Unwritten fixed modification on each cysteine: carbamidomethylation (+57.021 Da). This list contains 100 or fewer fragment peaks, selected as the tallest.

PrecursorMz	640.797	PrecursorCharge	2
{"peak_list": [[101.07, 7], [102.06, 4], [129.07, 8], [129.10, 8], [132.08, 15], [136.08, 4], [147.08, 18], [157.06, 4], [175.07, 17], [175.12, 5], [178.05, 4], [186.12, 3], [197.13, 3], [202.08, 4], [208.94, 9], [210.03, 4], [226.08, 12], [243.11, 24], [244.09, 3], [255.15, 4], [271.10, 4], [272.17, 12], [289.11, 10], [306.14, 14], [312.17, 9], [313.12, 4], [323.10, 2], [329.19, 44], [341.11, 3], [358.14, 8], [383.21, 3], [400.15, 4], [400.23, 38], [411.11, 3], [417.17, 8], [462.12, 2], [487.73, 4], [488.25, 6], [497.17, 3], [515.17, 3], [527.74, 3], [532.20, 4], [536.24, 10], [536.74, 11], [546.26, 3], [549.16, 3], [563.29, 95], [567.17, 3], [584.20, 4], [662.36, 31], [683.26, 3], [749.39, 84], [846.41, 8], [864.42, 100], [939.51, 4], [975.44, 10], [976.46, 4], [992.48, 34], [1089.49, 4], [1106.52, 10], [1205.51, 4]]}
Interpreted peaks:
* 175.12 = y1 +R
* 272.17 = y2 +P
* 329.19 = y3 +G
* 400.23 = y4 +A
* 563.29 = y5 +Y
* 662.36 = y6 +V
* 749.39 = y7 +S
* 864.42 = y8 +D
* 992.48 = y9 +Q
* 1106.52 = y10 +N
* 175.07 = b2 +SS
* 289.11 = b3 +N
* 417.17 = b4 +Q
* 532.20 = b5 +D
* 255.15 = y2-NH3
* 312.17 = y3-NH3
* 383.21 = y4-NH3
* 546.26 = y5-NH3
* 846.41 = y8-H2O
* 487.73 = y9-H2O++
* 1089.49 = y10-NH3
* 157.06 = b2-H2O
* 271.10 = b3-H2O
* 400.15 = b4-NH3
* 515.17 = b5-NH3
* 147.08 = a2
* 129.07 = int(AG)
* 202.08 = int(SN)
* 243.11 = int(NQ)
* 244.09 = int(QD)
* 358.14 = int(NQD)
* 101.07 = Q immonium
* 136.08 = Y immonium
Possible sequences:
#1 SSNQDSVYAGPR (very strong)
Calculated monoisotopic mass: 1279.5793 Da
Explained intensity: 80%
Bonds covered: 10 of 11
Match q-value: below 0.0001
Protein match: Serine/threonine protein phosphatase PstP (RAM_00275, A0A9R0U4L3)
Organism: Amycolatopsis mediterranei
Precursor neutral mass: 1279.579 Da

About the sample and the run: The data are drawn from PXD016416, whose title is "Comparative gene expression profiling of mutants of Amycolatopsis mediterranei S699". Organism(s): Amycolatopsis mediterranei S699. Recorded for this sample: material: cells. Digestion was done with trypsin. These spectra were measured on Q Exactive.